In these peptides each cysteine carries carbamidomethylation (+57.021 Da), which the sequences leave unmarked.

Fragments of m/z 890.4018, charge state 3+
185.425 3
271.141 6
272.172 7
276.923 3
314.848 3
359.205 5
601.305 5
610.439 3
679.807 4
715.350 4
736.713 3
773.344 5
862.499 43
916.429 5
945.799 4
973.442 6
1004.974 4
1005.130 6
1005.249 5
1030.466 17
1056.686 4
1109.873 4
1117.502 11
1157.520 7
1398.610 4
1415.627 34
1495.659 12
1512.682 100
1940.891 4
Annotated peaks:
271.141  b_3+
272.172  y_2+
359.205  y_3+
601.305  y_5+
715.350  y_6+
916.429  y_8+
973.442  y_9+
1030.466  y_10+
1117.502  y_11+
1157.520  b_12+
1398.610  y_14-NH3+
1415.627  y_14+
1495.659  y_15-NH3+
1512.682  y_15+
Shortlist:
1. NGVNGPSSTTQNPPSNSGGSNNNQSPR (0.90)
Mods: none | Formula: C103H165N39O45 | Matched intensity: 70% | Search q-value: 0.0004 | Order not fixed by the main ion series: N1-V3, N4-N12, P14-N16, S20-N21, N23-Q24, P26-R27

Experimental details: This sample is of Saccharomyces cerevisiae origin. Recorded for this sample: material: affinity pull-down eluate. Proteins were digested with trypsin. Acquired on Orbitrap Fusion Lumos. The peak lists were processed by MaxQuant, which moves fragments of known charge to their 1+ m/z.